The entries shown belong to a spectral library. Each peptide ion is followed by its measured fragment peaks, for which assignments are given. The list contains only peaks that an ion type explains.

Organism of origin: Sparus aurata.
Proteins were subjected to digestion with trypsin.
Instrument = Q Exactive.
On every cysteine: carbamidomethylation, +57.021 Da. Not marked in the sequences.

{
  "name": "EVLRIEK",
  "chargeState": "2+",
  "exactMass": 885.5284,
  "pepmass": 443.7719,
  "mass_to_charge": [72.081,84.045,84.081,86.097,101.107,102.055,112.087,129.102,130.086,147.112,201.122,211.107,215.138,229.117,240.649,243.133,258.144,276.154,379.249,389.238,434.764,480.291,498.302,512.317,545.338,593.374,611.385,640.411,641.395,658.422,712.432,722.416,740.426],
  "i": [673,243,481,999,29,315,44,472,364,444,515,48,78,79,29,42,125,45,62,26,350,174,37,32,71,63,33,29,32,243,32,114,82],
  "annotation": ["V immonium","E-H2O immonium","K-NH3 immonium","L/I immonium","K immonium","a1","R-NH3 immonium","y1-H2O","y1-NH3","y1","a2","b2-H2O","internal-IE-CO","b2","b4-H2O 2+","internal-IE","y2-H2O","y2","y6 2+","y3","prec-H2O 2+","b4-H2O","b4","internal-LRIE","y4","b5-H2O","b5","y5-H2O","y5-NH3","y5","a6","b6-H2O","b6"]
}
Confidence in the match: 90%

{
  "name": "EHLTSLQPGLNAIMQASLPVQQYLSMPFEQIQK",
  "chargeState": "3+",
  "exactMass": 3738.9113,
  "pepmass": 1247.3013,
  "mass_to_charge": [257.122,258.143,260.104,267.106,275.169,325.185,374.168,380.190,382.207,388.252,453.242,481.239,499.285,502.226,516.311,550.259,566.326,568.268,616.306,631.325,663.340,681.354,791.398,809.409,852.934,872.455,889.470,896.451,918.463,1020.514,1076.574,1107.544,1220.628,1261.644,1374.722,1383.683,1494.708,1505.756,1511.739,1633.820,1639.801,1640.804,1773.877,1791.902,1835.927,1886.958,1887.948,1904.978],
  "i": [134,85,78,103,95,312,150,178,103,71,288,71,152,188,166,79,110,79,127,298,112,138,177,686,97,78,999,176,132,281,82,390,208,154,190,203,117,124,112,88,101,119,68,74,556,108,185,207],
  "annotation": ["internal-QQ","y2-NH3","internal-MQ","b2","y2","internal-PVQ","internal-PFE","b3","internal-PGLN","y3","a4","b4","y4-NH3","internal-PFEQ","y4","b5-H2O","internal-PGLNAI","b5","internal-PVQQY","b12 2+","b6-H2O","b6","b7-H2O","b7","b16 2+","y7-NH3","y7","b17 2+","y15 2+","y8","b10","y9","y10","b12","b13","y11","y12-NH3","b14","y12","b15","y13","y13 iso1","b17-H2O","b17","y15","b18-H2O","b18-NH3","b18"]
}
Confidence in the match: 90%

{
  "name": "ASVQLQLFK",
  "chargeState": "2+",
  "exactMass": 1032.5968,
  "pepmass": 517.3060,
  "mass_to_charge": [72.081,84.045,84.081,86.097,101.071,120.080,129.102,130.086,131.081,141.065,147.112,159.076,159.112,169.096,187.107,214.154,228.133,233.164,240.133,242.149,258.144,261.159,276.169,294.180,297.155,315.165,341.217,355.233,370.207,386.202,389.216,407.263,438.268,483.291,535.322,648.405,759.437,776.463,875.530,962.562],
  "i": [999,85,143,636,151,229,183,126,171,43,225,197,206,27,61,30,128,80,152,122,23,32,30,167,14,42,18,50,62,19,25,112,25,36,81,216,143,200,63,24],
  "annotation": ["V immonium","Q-NH3 immonium","K-NH3 immonium","L/I immonium","Q immonium","F immonium","y1-H2O","y1-NH3","a2","b2-H2O","y1","b2","internal-SV-CO","internal-SV-H2O","internal-SV","internal-QL-CO","internal-VQ","internal-LF-CO","b3-H2O","internal-QL","b3","internal-LF","y2-H2O","y2","internal-SVQ-H2O","internal-SVQ","internal-VQL","internal-LQL","internal-QLQ","b4","internal-QLF","y3","y7 2+","internal-QLQL","y4","y5","y6-NH3","y6","y7","y8"]
}
Confidence in the match: 99%

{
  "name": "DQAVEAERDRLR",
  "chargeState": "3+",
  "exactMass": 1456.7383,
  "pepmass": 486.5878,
  "mass_to_charge": [101.071,102.055,112.087,143.117,157.108,171.112,175.118,216.097,222.654,226.081,227.065,244.091,288.201,298.102,315.128,349.211,358.217,405.556,444.301,448.241,448.576,449.251,449.744,458.257,480.581,480.911,513.773,514.265,522.778,542.297,563.308,563.803,572.312,598.825,599.321,607.830,663.345],
  "i": [60,120,65,90,116,65,309,92,140,137,268,727,96,67,188,46,106,49,119,127,135,83,137,139,88,118,172,413,268,110,236,324,368,658,763,999,126],
  "annotation": ["Q immonium","E immonium","R-NH3 immonium","internal-AV-CO","y1-H2O","internal-AV","y1","a2","y3 2+","b2-H2O","b2-NH3","b2","y2","b3-NH3","b3","y5-H2O 2+","y5 2+","y10 3+","y3","y11 3+","y11 3+ iso1","y7-H2O 2+","y7-NH3 2+","y7 2+","prec-H2O 3+","prec-NH3 3+","y8-H2O 2+","y8-NH3 2+","y8 2+","y4-NH3","y9-H2O 2+","y9-NH3 2+","y9 2+","y10-H2O 2+","y10-NH3 2+","y10 2+","y11-NH3 2+"]
}
Confidence in the match: 99%